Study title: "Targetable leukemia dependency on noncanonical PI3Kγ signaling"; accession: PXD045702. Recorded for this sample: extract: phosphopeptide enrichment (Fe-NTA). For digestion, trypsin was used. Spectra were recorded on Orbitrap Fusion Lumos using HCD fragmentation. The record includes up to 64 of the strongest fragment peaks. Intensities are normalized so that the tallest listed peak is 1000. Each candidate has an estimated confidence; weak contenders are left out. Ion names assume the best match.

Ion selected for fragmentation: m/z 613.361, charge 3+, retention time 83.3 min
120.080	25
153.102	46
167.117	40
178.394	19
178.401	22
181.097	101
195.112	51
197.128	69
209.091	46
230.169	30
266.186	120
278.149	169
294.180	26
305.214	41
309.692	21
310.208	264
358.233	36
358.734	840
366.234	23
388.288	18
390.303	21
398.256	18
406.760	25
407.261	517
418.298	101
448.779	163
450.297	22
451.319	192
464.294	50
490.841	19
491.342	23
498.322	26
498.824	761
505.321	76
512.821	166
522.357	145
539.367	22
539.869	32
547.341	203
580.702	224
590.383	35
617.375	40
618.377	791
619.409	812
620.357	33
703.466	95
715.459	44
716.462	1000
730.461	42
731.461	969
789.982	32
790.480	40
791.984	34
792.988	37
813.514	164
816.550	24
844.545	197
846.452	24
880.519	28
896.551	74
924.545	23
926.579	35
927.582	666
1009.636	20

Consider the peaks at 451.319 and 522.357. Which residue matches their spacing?
Taking the difference yields 71.038, in agreement with alanine (A), residue mass 71.037.

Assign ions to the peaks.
[(167.12, "int PP-CO"), (195.11, "int PP"), (305.21, "tag ion"), (310.21, "y3 2+"), (358.73, "y4 2+"), (390.30, "a1"), (407.26, "y5 2+"), (418.30, "b1"), (448.78, "y6-H3PO4 2+"), (451.32, "y1"), (522.36, "y2"), (547.34, "b2"), (580.70, "p-H3PO4 3+"), (590.38, "a3"), (618.38, "b3"), (619.41, "y3"), (703.47, "a4"), (716.46, "y4"), (731.46, "b4"), (813.51, "y5"), (816.55, "a5"), (844.55, "b5"), (896.55, "y6-H3PO4"), (927.58, "b6-H3PO4"), (1009.64, "y7-H3PO4")]

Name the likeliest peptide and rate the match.
(+304.21)-LEAIIT(+79.97)PPPAK(+304.21) - 0.99

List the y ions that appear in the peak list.
y1, y2, y3, y4 and y5.

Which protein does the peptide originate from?
Core histone macro-H2A.1 (MACROH2A1, O75367), residues 124 to 134.

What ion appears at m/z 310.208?
That peak, m/z 310.208, is y3 2+: the last 3 residues (PAK), charge 2+.